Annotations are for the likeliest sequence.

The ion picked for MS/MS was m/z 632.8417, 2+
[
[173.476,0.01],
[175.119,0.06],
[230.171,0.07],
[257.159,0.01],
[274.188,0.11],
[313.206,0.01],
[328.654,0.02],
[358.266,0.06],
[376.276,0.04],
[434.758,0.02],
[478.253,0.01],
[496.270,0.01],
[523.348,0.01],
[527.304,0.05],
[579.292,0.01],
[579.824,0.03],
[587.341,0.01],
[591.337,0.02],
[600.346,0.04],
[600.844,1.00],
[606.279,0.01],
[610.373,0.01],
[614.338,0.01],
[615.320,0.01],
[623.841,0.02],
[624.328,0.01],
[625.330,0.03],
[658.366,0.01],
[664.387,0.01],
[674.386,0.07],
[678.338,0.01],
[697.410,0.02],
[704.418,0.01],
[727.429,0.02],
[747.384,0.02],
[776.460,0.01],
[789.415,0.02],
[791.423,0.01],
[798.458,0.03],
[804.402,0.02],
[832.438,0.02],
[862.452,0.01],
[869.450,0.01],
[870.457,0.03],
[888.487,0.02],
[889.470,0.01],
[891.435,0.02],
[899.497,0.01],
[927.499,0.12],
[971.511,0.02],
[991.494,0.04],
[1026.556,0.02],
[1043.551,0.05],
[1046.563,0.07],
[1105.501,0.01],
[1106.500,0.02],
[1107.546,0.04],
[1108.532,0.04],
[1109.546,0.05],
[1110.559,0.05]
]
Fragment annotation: y1 (175.119) | intact tag (230.171) | y2-17 (257.159) | y2 (274.188) | b3-64 (527.304) | y5 (587.341) | p-64^2 (600.844) | b4-64 (614.338) | p-18^2 (623.841) | p-17^2 (624.328) | y6 (674.386) | b4 (678.338) | y7 (789.415) | b5 (791.423) | b6-64 (798.458) | b6 (862.452) | y8-18 (870.457) | y8 (888.487) | b7-64 (927.499) | b7 (991.494)
Peptide call: (+229.16)-M(+15.99)VDSLAEVR [99%]
Modified residues: a TMT 6/10/11-plex tag on the N-terminus and oxidation on M1
Theoretical neutral mass: 1263.6696 Da
Mass error: -0.6 ppm
Intensity explained: 65%
Cleavages seen: 8 of 8
Source protein: Uncharacterized protein (CHLRE_17g703750v5, A0A2K3CP38)
Residues: 1437-1445
Taxon: Chlamydomonas reinhardtii
Order taken from the database: none

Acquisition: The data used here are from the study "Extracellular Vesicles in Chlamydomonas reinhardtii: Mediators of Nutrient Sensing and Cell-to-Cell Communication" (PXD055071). Origin (species): Chlamydomonas reinhardtii. Sample conditions: material: extracellular vesicles from culture medium. The digest was prepared with trypsin. Which instrument and fragmentation? Orbitrap Fusion and HCD.